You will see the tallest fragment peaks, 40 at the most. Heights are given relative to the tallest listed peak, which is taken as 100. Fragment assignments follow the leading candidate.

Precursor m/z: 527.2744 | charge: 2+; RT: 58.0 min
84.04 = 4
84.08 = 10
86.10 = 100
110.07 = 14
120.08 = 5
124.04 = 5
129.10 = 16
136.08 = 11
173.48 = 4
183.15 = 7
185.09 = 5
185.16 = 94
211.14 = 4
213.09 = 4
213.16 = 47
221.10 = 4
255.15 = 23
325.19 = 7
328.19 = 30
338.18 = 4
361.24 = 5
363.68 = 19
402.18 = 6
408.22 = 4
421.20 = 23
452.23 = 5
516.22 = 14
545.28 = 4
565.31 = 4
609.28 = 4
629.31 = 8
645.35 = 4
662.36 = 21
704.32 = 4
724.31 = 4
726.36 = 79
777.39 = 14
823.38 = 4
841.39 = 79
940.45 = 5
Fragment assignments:
86.10 → imm(L/I)
110.07 → imm(H)
183.15 → int(PL-CO)
185.09 → int(DP-CO)
185.16 → a2
211.14 → int(PL)
213.09 → int(DP)
213.16 → b2
255.15 → y2
325.19 → int(PLN)
328.19 → b3
338.18 → y3-CH4SO
363.68 → y6++
402.18 → y3
421.20 → y7++
452.23 → y4-CH4SO
516.22 → y4
565.31 → y5-CH4SO
609.28 → int(PLNM(ox)H)
629.31 → y5
662.36 → y6-CH4SO
726.36 → y6
777.39 → y7-CH4SO
823.38 → y7-H2O
841.39 → y7
940.45 → y8
Candidates, best first:
1) LVDPLNM(ox)HV (prob. 99%)
Modified residues: oxidation on M7
Formula: C46H76N12O14S
Calculated monoisotopic mass: 1052.5325 Da
Mass error: +1.7 ppm
Intensity explained: 88%
Bond coverage: 7 of 8
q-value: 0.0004
Organism: Homo sapiens
Order not shown by the fragments: H8-V9

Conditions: Source organism: Homo sapiens. Sample conditions: run type: fraction series; strain: SK-N-MC expressing HLA-A*02:01; material: cells; health: Ewing sarcoma; treatment: interferon gamma; dose: 100 IU/mL; time: 24 h; extract: HLA class I peptides (bb7.2 immunoprecipitation); fraction: 6. These peptides were analyzed without prior protease digestion. Mass spectrometer: Orbitrap Fusion. Fragmentation method: HCD.